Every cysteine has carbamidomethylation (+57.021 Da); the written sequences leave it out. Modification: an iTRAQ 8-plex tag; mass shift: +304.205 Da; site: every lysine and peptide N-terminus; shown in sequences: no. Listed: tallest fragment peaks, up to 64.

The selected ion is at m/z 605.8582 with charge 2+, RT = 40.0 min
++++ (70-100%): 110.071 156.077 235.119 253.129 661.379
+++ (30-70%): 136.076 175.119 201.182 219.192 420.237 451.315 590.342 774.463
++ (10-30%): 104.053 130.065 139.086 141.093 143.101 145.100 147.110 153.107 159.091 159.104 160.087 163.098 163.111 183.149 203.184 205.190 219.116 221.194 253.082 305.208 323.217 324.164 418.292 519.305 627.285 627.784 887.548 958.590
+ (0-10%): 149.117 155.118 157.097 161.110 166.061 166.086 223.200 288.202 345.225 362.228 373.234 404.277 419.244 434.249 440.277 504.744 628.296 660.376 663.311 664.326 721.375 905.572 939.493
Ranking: {"DVAAIIAPH": 0.99}
Modifications: only the fixed ones
Formula: C48[13C]7H91N14[15N]O15
Calculated monoisotopic mass: 1209.7024 Da
Error: -0.5 ppm
Explained intensity: 46%
Bond coverage: 8 of 8
Protein's organism: Penaeus vannamei
Precursor neutral mass: 1209.702 Da
Termini: one end was not made by the enzyme
Residues the ladder does not order: none
Peak identities: 110.071 = imm H | 156.077 = y1 | 235.119 = y2-H2O | 253.129 = y2 | 324.164 = y3 | 420.237 = b1 | 519.305 = b2 | 590.342 = b3 | 661.379 = b4 | 774.463 = b5 | 887.548 = b6 | 958.590 = b7

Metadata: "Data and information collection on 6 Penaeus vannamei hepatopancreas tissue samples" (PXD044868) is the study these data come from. Taxonomy: Penaeus vannamei. Recorded for this sample: material: hepatopancreas; treatment: white spot syndrome virus infection; time: 12 h post infection. The peptides come from proteins digested with trypsin. Instrument | Q Exactive HF.